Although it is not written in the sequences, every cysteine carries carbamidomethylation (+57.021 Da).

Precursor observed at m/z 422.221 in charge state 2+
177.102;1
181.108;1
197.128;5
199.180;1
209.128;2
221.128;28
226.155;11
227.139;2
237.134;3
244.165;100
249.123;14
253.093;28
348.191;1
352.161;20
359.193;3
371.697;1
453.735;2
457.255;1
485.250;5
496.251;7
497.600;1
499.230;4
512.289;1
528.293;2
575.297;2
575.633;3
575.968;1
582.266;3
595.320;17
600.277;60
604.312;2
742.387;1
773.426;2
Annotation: 244.165: y2; 359.193: y3; 496.251: y4; 595.320: y5; 742.387: y6; 371.697: y6++; 249.123: b2; 348.191: b3; 485.250: b4; 600.277: b5; 226.155: y2-H2O; 227.139: y2-NH3; 582.266: b5-H2O; 221.128: a2; 457.255: a4; 237.134: int. VH; 253.093: int. HD; 352.161: int. VHD; 499.230: int. FVHD
Assignment: TFVHDPK (prob. 0.99)
Elemental formula: C39H58N10O11; Theoretical neutral mass: 842.4287 Da; Intensity explained: 92%; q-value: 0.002; Protein match: DNA repair protein RAD50 (RAD50, Q92878); Protein's organism: Homo sapiens; Neutral mass: 842.427 Da; Cleavage: one end was not made by the enzyme; Residues whose order the peaks leave open: P6-K7

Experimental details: Sample species: Homo sapiens. MRN (Expi293F) with 80 bp dsDNA, ATP and ATM crosslinked with BS3, SDS-PAGE, in-gel trypsin digestion, C18 StageTips; EASY-nLC 1200 55 cm C18 column, Orbitrap Exploris 480 DDA top10, stepped HCD; xiSEARCH crosslink search. Experimental condition: material: purified recombinant MRN complex with ATM and DNA; strain: Expi293F (expression host); treatment: BS3 crosslinking with 80 bp dsDNA, ATP and ATM; extract: in-gel trypsin digest. The enzyme used for digestion was trypsin. MS instrument: Orbitrap Exploris 480. Processing: isotope clusters collapsed and converted to charge 1; other peaks left as measured.